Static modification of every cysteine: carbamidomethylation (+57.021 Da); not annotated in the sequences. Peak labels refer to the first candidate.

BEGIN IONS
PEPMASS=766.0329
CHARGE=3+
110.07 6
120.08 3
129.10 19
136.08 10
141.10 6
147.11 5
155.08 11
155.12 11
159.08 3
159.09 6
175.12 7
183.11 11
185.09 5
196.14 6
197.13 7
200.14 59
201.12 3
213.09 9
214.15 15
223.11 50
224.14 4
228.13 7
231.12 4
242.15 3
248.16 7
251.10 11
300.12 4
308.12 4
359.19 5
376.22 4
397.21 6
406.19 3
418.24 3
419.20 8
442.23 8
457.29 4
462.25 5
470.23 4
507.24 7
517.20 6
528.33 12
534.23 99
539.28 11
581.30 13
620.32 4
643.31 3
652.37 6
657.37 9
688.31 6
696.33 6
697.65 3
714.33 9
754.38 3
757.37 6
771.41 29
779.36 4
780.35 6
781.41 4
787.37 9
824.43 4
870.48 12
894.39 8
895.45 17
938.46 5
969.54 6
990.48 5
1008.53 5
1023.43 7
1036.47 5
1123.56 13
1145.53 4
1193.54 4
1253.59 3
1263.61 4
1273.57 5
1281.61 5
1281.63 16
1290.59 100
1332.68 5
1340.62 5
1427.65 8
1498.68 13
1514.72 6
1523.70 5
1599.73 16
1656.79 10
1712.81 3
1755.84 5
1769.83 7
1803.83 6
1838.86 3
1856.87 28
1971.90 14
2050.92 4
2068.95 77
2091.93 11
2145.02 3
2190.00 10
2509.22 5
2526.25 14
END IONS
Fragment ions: y19 at 2068.95; a2 at 200.14; y17 at 1856.87; y14 at 1599.73; y18 at 1971.90; y13 at 1498.68; y5 at 581.30; immonium Y at 136.08; y12 2+ at 714.33; y12 at 1427.65; y1 at 175.12; y16 at 1769.83; b2 at 228.13; y6 at 696.33; internal SEWN at 517.20; immonium W at 159.09; y11 at 1340.62; internal SGLT at 359.19; y8 at 938.46; b19 at 2050.92; internal PDS at 300.12; y7 at 824.43; internal PDSGL at 470.23; y10 at 1253.59; y17-H2O at 1838.86; y4 at 418.24; y15 at 1712.81
Top hit: NIPDSGLTASSEWNKDYTAAR
How sure: 99%
Mods: none | Molecular formula: C98H150N28O36 | Bond coverage: 17 of 20 | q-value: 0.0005 | Source protein: F5/8 type C domain-containing protein (NEMVEDRAFT_v1g129973, A7SSH2) | Residues: 229-249 | Precursor neutral mass: 2295.077 Da

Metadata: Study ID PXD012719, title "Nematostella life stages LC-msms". Sample species: Nematostella vectensis. Digestion: trypsin. MS used: Q Exactive. The peak lists were processed by MaxQuant, which moves fragments of known charge to their 1+ m/z.